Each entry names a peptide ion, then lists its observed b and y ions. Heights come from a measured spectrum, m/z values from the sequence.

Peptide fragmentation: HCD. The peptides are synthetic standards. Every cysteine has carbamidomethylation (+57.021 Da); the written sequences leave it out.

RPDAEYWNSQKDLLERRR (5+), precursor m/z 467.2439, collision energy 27
175.119 23.8 <y(1)>,
185.098 1.2 <b(3)(2+)>,
244.164 8.8 <y(3)(2+)>,
254.161 27.5 <b(2)>,
285.138 2.5 <b(5)(2+)>,
365.228 1.2 <y(5)(2+)>,
366.669 2.5 <b(6)(2+)>,
369.188 70.0 <b(3)>,
421.770 21.3 <y(6)(2+)>,
434.253 15.0 <y(10)(3+)>,
440.225 88.8 <b(4)>,
472.267 53.8 <y(11)(3+)>,
479.283 10.0 <y(7)(2+)>,
534.294 100.0 <y(12)(3+)>,
543.331 7.5 <y(8)(2+)>,
569.268 60.0 <b(5)>,
588.648 96.2 <y(13)(3+)>,
607.360 8.8 <y(9)(2+)>,
631.662 10.0 <y(14)(3+)>,
650.876 26.2 <y(10)(2+)>,
707.897 30.0 <y(11)(2+)>,
732.331 7.5 <b(6)>,
800.937 5.0 <y(12)(2+)>

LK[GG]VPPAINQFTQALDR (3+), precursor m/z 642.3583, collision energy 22
175.119 6.0 <y(1)>,
276.679 1.0 <b(4)(2+)>,
290.146 19.0 <y(2)>,
301.666 2.0 <y(5)(2+)>,
325.205 5.0 <b(5)(2+)>,
352.190 6.0 <y(6)(2+)>,
356.229 11.0 <b(2)>,
360.724 5.0 <b(6)(2+)>,
403.230 15.0 <y(3)>,
417.266 12.0 <b(7)(2+)>,
425.725 7.0 <y(7)(2+)>,
455.298 43.0 <b(3)>,
474.267 39.0 <y(4)>,
489.754 12.0 <y(8)(2+)>,
538.317 53.0 <b(9)(2+)>,
546.775 40.0 <y(9)(2+)>,
552.350 4.0 <b(4)>,
602.326 31.0 <y(5)>,
603.317 24.0 <y(10)(2+)>,
611.851 38.0 <b(10)(2+)>,
662.375 14.0 <b(11)(2+)>,
687.362 2.0 <y(12)(2+)>,
703.373 100.0 <y(6)>,
720.440 86.0 <b(6)>,
726.404 9.0 <b(12)(2+)>,
735.889 28.0 <y(13)(2+)>,
761.922 12.0 <b(13)(2+)>,
785.423 7.0 <y(14)(2+)>,
818.464 10.0 <b(14)(2+)>,
833.524 68.0 <b(7)>,
850.442 80.0 <y(7)>,
875.978 2.0 <b(15)(2+)>,
947.567 14.0 <b(8)>,
978.500 25.0 <y(8)>,
1092.543 20.0 <y(9)>,
1205.627 2.0 <y(10)>,
1222.694 2.0 <b(10)>

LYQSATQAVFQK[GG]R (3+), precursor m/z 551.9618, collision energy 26
175.119 6.0 <y(1)>,
273.161 2.0 <y(3)(2+)>,
277.155 31.0 <b(2)>,
346.696 15.0 <y(4)(2+)>,
396.230 8.0 <y(5)(2+)>,
405.213 8.0 <b(3)>,
417.257 11.0 <y(2)>,
431.748 4.0 <y(6)(2+)>,
492.245 2.0 <b(4)>,
495.778 3.0 <y(7)(2+)>,
545.315 29.0 <y(3)>,
546.301 16.0 <y(8)(2+)>,
563.282 3.0 <b(5)>,
581.820 10.0 <y(9)(2+)>,
625.336 40.0 <y(10)(2+)>,
664.330 3.0 <b(6)>,
689.365 69.0 <y(11)(2+)>,
692.384 100.0 <y(4)>,
770.897 38.0 <y(12)(2+)>,
791.452 35.0 <y(5)>,
862.489 33.0 <y(6)>,
863.426 21.0 <b(8)>,
962.494 4.0 <b(9)>,
990.548 9.0 <y(7)>,
1091.596 6.0 <y(8)>,
1162.633 3.0 <y(9)>,
1249.665 5.0 <y(10)>

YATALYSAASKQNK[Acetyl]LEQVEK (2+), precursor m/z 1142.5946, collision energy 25
276.155 34.0 <y(2)>,
375.224 25.0 <y(3)>,
503.282 34.0 <y(4)>,
520.277 28.0 <b(5)>,
745.409 29.0 <y(6)>,
770.372 32.0 <b(7)>,
882.960 41.0 <y(15)(2+)>,
912.446 34.0 <b(9)>,
939.502 30.0 <y(16)(2+)>,
975.021 44.0 <y(17)(2+)>,
1005.021 41.0 <b(18)(2+)>,
1025.544 39.0 <y(18)(2+)>,
1069.542 42.0 <b(19)(2+)>,
1157.616 97.0 <y(9)>,
1372.743 100.0 <y(11)>,
1443.780 37.0 <y(12)>,
1514.817 36.0 <y(13)>,
1601.849 37.0 <y(14)>,
1652.864 35.0 <b(15)>

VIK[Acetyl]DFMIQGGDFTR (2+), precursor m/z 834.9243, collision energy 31
175.119 10.0 <y(1)>,
213.160 16.0 <b(2)>,
276.167 6.0 <y(2)>,
383.265 28.0 <b(3)>,
423.235 43.0 <y(3)>,
498.292 17.0 <b(4)>,
538.262 5.0 <y(4)>,
595.283 11.0 <y(5)>,
645.361 12.0 <b(5)>,
652.305 75.0 <y(6)>,
728.848 4.0 <y(12)(2+)>,
776.401 12.0 <b(6)>,
780.363 93.0 <y(7)>,
889.485 3.0 <b(7)>,
893.448 84.0 <y(8)>,
1024.488 71.0 <y(9)>,
1171.556 64.0 <y(10)>,
1286.583 100.0 <y(11)>,
1456.689 50.0 <y(12)>

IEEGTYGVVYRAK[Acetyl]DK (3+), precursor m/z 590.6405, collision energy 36
147.113 17.0 <y(1)>,
243.134 55.0 <b(2)>,
262.140 16.0 <y(2)>,
372.177 1.0 <b(3)>,
411.727 2.0 <y(6)(2+)>,
432.245 9.0 <y(3)>,
461.261 14.0 <y(7)(2+)>,
503.282 11.0 <y(4)>,
510.795 10.0 <y(8)(2+)>,
539.306 48.0 <y(9)(2+)>,
620.838 55.0 <y(10)(2+)>,
659.383 16.0 <y(5)>,
671.362 14.0 <y(11)(2+)>,
699.872 37.0 <y(12)(2+)>,
764.394 35.0 <y(13)(2+)>,
822.447 56.0 <y(6)>,
828.915 22.0 <y(14)(2+)>,
921.515 85.0 <y(7)>,
1020.584 26.0 <y(8)>,
1077.605 100.0 <y(9)>,
1240.668 32.0 <y(10)>,
1398.738 8.0 <y(12)>

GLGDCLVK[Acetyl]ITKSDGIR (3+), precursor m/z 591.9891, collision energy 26
171.113 10.0 <b(2)>,
228.134 2.0 <b(3)>,
343.161 2.0 <b(4)>,
345.224 3.0 <y(3)>,
388.717 1.0 <y(7)(2+)>,
445.259 2.0 <y(8)(2+)>,
530.311 7.0 <y(9)(2+)>,
547.283 3.0 <y(5)>,
579.846 15.0 <y(10)(2+)>,
636.388 12.0 <y(11)(2+)>,
675.378 1.0 <y(6)>,
715.344 2.0 <b(7)>,
716.403 21.0 <y(12)(2+)>,
773.917 10.0 <y(13)(2+)>,
776.426 3.0 <y(7)>,
802.427 100.0 <y(14)(2+)>,
889.510 3.0 <y(8)>,
1059.616 3.0 <y(9)>,
1158.684 1.0 <y(10)>